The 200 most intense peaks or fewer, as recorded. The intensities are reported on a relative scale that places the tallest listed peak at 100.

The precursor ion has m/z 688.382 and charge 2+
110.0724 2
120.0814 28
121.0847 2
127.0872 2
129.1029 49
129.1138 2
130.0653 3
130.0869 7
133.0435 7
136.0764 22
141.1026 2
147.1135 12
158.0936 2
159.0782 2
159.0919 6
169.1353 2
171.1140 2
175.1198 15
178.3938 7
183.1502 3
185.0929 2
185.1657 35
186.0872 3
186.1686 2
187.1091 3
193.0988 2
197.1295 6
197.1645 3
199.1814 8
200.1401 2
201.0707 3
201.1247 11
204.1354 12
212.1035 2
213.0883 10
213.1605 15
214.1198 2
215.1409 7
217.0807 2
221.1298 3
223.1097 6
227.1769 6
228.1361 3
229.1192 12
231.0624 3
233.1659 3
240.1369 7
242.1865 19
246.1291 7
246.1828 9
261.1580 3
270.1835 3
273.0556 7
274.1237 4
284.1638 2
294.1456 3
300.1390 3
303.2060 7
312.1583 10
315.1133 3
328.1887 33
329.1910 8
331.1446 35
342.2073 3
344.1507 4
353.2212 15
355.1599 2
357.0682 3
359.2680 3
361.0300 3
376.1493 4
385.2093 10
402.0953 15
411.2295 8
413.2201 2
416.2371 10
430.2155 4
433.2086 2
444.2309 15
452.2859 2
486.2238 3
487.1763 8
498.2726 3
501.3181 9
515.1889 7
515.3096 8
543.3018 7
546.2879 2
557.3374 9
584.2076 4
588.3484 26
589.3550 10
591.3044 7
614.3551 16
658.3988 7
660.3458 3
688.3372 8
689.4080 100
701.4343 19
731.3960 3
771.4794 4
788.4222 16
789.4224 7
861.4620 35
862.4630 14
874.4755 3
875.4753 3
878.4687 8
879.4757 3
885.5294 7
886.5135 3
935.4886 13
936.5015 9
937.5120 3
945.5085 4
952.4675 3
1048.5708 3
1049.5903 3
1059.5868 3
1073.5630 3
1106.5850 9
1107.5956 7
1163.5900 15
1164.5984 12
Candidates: {"VIDLFSSPD(+57.02)VVK": "65%"}
Annotation: 120.08 [imm F], 121.08 [imm F+i], 129.10 [y1-H2O], 130.09 [y1-NH3], 147.11 [y1], 185.17 [a2], 186.17 [a2+i], 213.16 [b2], 246.18 [y2], 328.19 [b3], 329.19 [b3+i], 342.21 [internal IDL], 588.35 [b5], 589.36 [b5+i], 614.36 [y5], 788.42 [y7], 789.42 [y7+i], 935.49 [y8], 1048.57 [y9], 1163.59 [y10], 1164.60 [y10+i]

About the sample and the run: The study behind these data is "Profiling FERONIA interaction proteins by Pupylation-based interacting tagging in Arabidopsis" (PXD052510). The sample material stems from Arabidopsis thaliana. The protease here was trypsin. Instrument used: Orbitrap Fusion Lumos. Fragmentation used: HCD.